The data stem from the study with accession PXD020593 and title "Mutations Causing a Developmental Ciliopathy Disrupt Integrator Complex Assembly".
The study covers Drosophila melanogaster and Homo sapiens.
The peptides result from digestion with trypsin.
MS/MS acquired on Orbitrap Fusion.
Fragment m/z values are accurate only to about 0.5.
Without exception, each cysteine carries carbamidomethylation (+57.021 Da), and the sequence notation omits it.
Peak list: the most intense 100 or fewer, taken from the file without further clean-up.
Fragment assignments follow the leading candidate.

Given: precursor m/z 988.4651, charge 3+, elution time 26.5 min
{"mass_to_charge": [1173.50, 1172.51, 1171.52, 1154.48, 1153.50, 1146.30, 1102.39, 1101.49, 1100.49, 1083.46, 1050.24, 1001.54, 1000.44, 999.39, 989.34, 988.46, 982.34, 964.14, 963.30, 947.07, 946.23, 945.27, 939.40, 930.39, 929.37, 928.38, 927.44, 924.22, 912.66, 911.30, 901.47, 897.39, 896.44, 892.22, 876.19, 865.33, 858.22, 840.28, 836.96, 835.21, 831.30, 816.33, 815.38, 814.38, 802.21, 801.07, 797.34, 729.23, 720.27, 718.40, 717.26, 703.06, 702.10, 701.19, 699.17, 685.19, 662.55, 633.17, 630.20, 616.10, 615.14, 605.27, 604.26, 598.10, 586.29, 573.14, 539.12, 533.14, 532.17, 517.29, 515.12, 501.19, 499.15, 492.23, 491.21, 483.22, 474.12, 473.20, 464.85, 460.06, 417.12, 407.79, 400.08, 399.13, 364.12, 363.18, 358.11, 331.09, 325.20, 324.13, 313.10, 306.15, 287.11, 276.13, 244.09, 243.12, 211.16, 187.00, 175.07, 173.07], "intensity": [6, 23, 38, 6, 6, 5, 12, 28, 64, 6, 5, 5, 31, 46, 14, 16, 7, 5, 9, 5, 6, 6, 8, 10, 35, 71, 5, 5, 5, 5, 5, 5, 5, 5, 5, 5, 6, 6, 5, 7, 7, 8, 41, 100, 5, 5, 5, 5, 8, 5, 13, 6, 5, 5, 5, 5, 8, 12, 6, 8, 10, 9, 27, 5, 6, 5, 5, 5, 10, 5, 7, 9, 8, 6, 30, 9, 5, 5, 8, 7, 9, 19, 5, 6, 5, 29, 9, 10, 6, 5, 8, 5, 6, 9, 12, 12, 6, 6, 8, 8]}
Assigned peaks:
* 276.13 = y2
* 363.18 = y3
* 491.21 = y4
* 604.26 = y5
* 717.26 = y6
* 814.38 = y7
* 407.79 = y7(2+)
* 928.38 = y8
* 999.39 = y9
* 1100.49 = y10
* 1171.52 = y11
* 417.12 = b4
* 532.17 = b5
* 633.17 = b6
* 720.27 = b7
* 835.21 = b8
* 963.30 = b9
* 1050.24 = b10
* 840.28 = b17(2+)
* 473.20 = y4-H2O
* 797.34 = y7-NH3
* 1083.46 = y10-NH3
* 1153.50 = y11-H2O
* 1154.48 = y11-NH3
* 515.12 = b5-NH3
* 615.14 = b6-H2O
* 945.27 = b9-H2O
* 946.23 = b9-NH3
* 364.12 = y3+i
* 492.23 = y4+i
* 605.27 = y5+i
* 718.40 = y6+i
* 815.38 = y7+i
* 929.37 = y8+i
* 964.14 = b9+i
* 1000.44 = y9+i
* 1101.49 = y10+i
* 1172.51 = y11+i
Sequence: SSNQDTSDQSLEGSGEGLATANPLLQSTR
ID confidence: very high
Lower-ranked matches: none in contention
PTMs: none | Formula: C118H195N37O52 | Explained intensity: 65% | Protein match: Protein suppressor of sable (su(sable), P22293) | Precursor neutral mass: 2962.373 Da